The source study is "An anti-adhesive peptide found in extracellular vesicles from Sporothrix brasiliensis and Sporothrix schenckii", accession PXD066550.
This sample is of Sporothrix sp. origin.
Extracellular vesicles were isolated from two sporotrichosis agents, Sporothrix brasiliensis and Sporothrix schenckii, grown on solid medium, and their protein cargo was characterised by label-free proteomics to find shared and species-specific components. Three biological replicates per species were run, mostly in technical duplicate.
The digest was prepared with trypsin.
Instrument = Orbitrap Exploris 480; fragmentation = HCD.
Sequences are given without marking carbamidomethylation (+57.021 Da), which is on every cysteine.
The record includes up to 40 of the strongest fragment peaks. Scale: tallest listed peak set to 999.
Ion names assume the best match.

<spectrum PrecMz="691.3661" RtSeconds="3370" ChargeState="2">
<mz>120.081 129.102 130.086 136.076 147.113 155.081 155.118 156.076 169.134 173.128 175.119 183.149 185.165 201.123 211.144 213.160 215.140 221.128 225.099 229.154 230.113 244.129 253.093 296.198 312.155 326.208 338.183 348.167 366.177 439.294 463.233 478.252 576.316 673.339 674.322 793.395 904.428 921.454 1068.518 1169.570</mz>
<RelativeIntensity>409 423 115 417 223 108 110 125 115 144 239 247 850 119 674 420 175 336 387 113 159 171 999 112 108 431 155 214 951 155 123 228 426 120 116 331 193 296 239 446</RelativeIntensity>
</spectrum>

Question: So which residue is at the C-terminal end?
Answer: Lysine (K)

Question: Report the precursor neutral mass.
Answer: Evaluating 2 × (m/z − 1.00728) gives 1380.718 Da.

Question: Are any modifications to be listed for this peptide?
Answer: No modification to report.

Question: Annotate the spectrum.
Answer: [(147.113, "y1"), (478.252, "y4"), (793.395, "y7"), (921.454, "y8"), (1068.518, "y9"), (1169.570, "y10"), (213.160, "b2"), (129.102, "y1-H2O"), (130.086, "y1-NH3"), (904.428, "y8-NH3"), (296.198, "b3-H2O"), (185.165, "a2"), (120.081, "imm. F")]

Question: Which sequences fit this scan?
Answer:
  VITFQSDITTEK [99%]

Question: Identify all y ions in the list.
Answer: y1, y4, y7, y8, y9 and y10.

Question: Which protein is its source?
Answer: AdoMet-dependent rRNA methyltransferase spb1 (SPB1, A0ABP0BVH8, Sporothrix eucalyptigena), residues 85 to 96; the same sequence is also encoded elsewhere (other genes: 1).

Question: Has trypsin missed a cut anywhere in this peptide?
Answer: Missed sites: 0.

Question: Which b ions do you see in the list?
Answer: b2.